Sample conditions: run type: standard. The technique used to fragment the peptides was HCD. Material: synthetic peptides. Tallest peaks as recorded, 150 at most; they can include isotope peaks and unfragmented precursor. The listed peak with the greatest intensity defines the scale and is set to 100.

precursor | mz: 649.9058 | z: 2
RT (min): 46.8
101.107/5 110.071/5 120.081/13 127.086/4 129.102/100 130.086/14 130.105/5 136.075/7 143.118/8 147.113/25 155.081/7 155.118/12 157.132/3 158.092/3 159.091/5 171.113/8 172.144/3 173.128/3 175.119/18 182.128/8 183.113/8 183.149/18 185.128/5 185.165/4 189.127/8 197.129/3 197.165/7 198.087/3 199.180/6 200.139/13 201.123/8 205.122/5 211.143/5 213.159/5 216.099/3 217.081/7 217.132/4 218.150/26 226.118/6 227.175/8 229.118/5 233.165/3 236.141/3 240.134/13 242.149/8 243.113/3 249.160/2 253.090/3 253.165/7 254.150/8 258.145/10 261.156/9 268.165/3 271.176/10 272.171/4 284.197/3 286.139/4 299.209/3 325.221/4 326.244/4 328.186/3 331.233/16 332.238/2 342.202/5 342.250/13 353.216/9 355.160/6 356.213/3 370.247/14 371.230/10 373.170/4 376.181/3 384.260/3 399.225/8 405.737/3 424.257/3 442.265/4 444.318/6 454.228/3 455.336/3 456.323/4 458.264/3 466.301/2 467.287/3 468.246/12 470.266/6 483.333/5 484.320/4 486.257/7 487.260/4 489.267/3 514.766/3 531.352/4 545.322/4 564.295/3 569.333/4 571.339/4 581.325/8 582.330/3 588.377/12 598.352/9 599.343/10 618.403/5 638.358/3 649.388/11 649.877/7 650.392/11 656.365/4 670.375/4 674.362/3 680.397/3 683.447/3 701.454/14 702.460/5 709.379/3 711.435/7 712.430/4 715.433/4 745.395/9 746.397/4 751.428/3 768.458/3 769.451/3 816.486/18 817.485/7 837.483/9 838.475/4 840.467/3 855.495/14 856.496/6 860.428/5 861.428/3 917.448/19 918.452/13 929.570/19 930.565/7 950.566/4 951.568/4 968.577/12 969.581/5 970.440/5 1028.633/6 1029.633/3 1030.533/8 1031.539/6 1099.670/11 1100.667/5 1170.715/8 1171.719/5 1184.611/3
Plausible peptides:
#1 KAAVLDLGSLLAK - 99%
Molecular formula: C59H107N15O17
Calculated monoisotopic mass: 1297.7969 Da
Precursor error: +0.1 ppm
Bonds covered: 12 of 12
Assignments:
a1	101.107
y1-H2O	129.102
y1-NH3	130.086
y1-H2O M+1	130.105
int. AV-CO	143.118
y1	147.113
int. LA-CO	157.132
int. AV	171.113
a2	172.144
b2-H2O	182.128
b2-NH3	183.113
int. LA	185.128
int. VL-CO	185.165
int. LL-CO	199.180
b2	200.139
y2-NH3	201.123
int. VL	213.159
y2	218.150
int. LL	227.175
int. LD	229.118
int. LGS-H2O	240.134
int. AAV	242.149
b3-H2O	253.165
b3-NH3	254.150
int. LGS	258.145
b3	271.176
int. AVL	284.197
int. DLG	286.139
int. VLD	328.186
y3	331.233
y3 M+1	332.238
int. LDL	342.202
a4	342.250
b4-NH3	353.216
b4	370.247
int. LGSL	371.230
int. DLGS	373.170
int. AVLD	399.225
y4	444.318
a5	455.336
b5-NH3	466.301
b5	483.333
y5	531.352
y6-NH3	571.339
b6-NH3	581.325
b6-NH3 M+1	582.330
y6	588.377
b6	598.352
y7-H2O	683.447
y7	701.454
y7 M+1	702.460
b7	711.435
b8-NH3	751.428
b8	768.458
y8	816.486
y8 M+1	817.485
b9-H2O	837.483
b9-NH3	838.475
b9	855.495
b9 M+1	856.496
y9	929.570
y9 M+1	930.565
b10-H2O	950.566
b10-NH3	951.568
b10	968.577
b10 M+1	969.581
y10	1028.633
y10 M+1	1029.633
y11	1099.670
y11 M+1	1100.667
y12	1170.715
y12 M+1	1171.719